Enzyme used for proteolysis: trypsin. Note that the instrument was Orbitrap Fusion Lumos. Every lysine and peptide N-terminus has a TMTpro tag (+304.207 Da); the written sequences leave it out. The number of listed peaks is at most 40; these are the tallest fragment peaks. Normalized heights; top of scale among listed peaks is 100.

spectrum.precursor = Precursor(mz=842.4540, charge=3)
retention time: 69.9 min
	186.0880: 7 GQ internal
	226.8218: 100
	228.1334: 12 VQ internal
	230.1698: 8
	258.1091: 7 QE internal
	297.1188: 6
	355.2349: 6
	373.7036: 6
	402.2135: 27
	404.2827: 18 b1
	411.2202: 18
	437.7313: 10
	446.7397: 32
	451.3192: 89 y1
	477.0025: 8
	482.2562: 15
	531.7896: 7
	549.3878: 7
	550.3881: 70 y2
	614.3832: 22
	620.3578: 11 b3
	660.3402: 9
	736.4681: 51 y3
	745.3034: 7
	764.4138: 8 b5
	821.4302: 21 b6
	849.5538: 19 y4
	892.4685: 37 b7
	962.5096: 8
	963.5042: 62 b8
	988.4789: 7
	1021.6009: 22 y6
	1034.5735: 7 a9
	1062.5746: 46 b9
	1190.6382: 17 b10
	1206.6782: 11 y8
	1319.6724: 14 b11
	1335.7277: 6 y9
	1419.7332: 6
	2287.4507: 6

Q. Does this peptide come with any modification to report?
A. No modification to report.

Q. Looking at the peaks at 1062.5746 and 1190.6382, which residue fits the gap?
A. A difference of 128.0636 is observed; it matches glutamine (Q), residue mass 128.0586.

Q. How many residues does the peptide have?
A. Peptide length = 19 residues.

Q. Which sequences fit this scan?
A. VTDGSGAAVQEGQGDLWVK, 99%

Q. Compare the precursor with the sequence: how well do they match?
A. Against the calculated m/z of 842.4546, the error is -0.7 ppm.

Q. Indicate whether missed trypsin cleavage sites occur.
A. There are none.